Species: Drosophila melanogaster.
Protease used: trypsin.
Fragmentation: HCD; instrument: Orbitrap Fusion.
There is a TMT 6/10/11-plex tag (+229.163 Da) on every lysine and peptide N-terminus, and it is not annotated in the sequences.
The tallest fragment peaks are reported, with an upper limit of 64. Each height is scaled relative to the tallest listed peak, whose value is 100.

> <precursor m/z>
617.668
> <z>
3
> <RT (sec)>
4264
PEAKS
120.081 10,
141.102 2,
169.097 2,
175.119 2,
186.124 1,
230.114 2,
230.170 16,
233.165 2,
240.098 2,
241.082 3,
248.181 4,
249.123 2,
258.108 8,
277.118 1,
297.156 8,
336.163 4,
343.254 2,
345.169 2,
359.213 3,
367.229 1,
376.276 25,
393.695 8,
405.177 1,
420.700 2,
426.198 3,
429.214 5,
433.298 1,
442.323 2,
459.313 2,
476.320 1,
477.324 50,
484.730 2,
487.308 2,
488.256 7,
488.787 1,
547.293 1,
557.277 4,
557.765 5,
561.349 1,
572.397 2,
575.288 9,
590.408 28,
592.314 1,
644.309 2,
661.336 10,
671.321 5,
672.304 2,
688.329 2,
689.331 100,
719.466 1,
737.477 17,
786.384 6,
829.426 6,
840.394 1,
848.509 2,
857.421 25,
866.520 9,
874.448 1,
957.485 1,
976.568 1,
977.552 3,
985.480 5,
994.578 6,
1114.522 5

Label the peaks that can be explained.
{"376.276": "y1 +K", "477.324": "y2 +T", "590.408": "y3 +L", "737.477": "y4 +F", "866.520": "y5 +E", "994.578": "y6 +Q", "359.213": "b1 +E", "488.256": "b2 +E", "575.288": "b3 +S", "689.331": "b4 +N", "786.384": "b5 +P", "857.421": "b6 +A", "985.480": "b7 +Q", "1114.522": "b8 +E", "459.313": "y2-H2O", "572.397": "y3-H2O", "719.466": "y4-H2O", "848.509": "y5-H2O", "976.568": "y6-H2O", "977.552": "y6-NH3", "488.787": "y6-H2O++", "557.277": "b3-H2O", "671.321": "b4-H2O", "672.304": "b4-NH3", "840.394": "b6-NH3", "547.293": "a3", "661.336": "a4", "829.426": "a6", "957.485": "a7", "141.102": "internal PA-CO", "169.097": "internal PA", "230.114": "internal QE-CO", "240.098": "internal QE-H2O", "249.123": "internal EF-CO", "258.108": "internal QE", "277.118": "internal EF", "297.156": "internal PAQ", "405.177": "internal QEF", "426.198": "internal PAQE", "120.081": "immonium F", "230.170": "whole tag"}

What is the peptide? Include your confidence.
EESNPAQEFLTK
Confidence: secure, 99%

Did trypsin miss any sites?
Missed cleavages: none.

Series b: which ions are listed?
b1, b2, b3, b4, b5, b6, b7 and b8.